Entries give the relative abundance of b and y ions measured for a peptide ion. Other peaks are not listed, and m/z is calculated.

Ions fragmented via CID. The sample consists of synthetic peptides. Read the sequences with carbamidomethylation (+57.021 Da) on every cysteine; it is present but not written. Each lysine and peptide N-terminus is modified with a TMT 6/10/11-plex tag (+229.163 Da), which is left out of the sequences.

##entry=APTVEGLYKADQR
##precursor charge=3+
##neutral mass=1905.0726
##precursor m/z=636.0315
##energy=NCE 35
301.2073=4.0 = b1
303.1775=26.0 = y2
590.3378=6.0 = y8^2
598.3762=1.0 = b4
709.4264=3.0 = b9^2
727.4188=3.0 = b5
744.9449=2.0 = b10^2
784.4402=2.0 = b6
802.4584=100.0 = b11^2
803.4435=27.0 = y12^2
866.4877=3.0 = b12^2
END

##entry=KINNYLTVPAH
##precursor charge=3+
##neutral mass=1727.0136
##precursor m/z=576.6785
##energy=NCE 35
227.1139=2.0 = y2
324.1666=22.0 = y3
350.7597=1.0 = b2^2
407.7812=1.0 = b3^2
423.2350=1.0 = y4
464.8026=5.0 = b4^2
524.2827=2.0 = y5
546.3343=16.0 = b5^2
602.8763=23.0 = b6^2
653.4002=76.0 = b7^2
702.9344=100.0 = b8^2
751.4608=5.0 = b9^2
786.9793=71.0 = b10^2
1204.7454=1.0 = b6
END

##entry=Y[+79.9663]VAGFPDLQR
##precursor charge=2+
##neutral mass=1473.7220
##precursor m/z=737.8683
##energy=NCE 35
303.1775=4.0 = y2
416.2616=88.0 = y3
473.1999=15.0 = b1
531.2885=3.0 = y4
572.2683=10.0 = b2
628.3413=52.0 = y5
643.3054=16.0 = b3
700.3268=20.0 = b4
775.4097=11.0 = y6
832.4312=17.0 = y7
847.3953=76.0 = b5
903.4683=16.0 = y8
944.4481=2.0 = b6
1002.5367=15.0 = y9
1059.4750=100.0 = b7
1172.5591=7.0 = b8
1300.6177=12.0 = b9
END

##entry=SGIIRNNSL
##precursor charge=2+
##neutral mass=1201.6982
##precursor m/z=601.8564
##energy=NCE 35
219.1339=3.0 = y2
317.2022=14.0 = b1
374.2237=13.0 = b2
378.7501=26.0 = b5^2
435.7716=22.0 = b6^2
443.7589=2.0 = y8^2
447.2198=2.0 = y4
487.3078=100.0 = b3
492.7930=35.0 = b7^2
536.3090=75.0 = b8^2
716.4050=22.0 = y6
756.4929=11.0 = b5
829.4890=8.0 = y7
870.5359=4.0 = b6
886.5105=35.0 = y8
984.5788=2.0 = b7
END

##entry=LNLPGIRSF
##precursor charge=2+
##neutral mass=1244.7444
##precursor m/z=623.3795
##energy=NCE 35
253.1183=7.0 = y2
343.2543=22.0 = b1
409.2194=5.0 = y3
457.2972=47.0 = b2
497.3240=100.0 = b7^2
522.3035=1.0 = y4
540.8400=32.0 = b8^2
570.3813=84.0 = b3
579.3250=5.0 = y5
667.4340=2.0 = b4
676.3777=72.0 = y6
724.4555=27.0 = b5
789.4617=20.0 = y7
837.5396=36.0 = b6
903.5047=59.0 = y8
END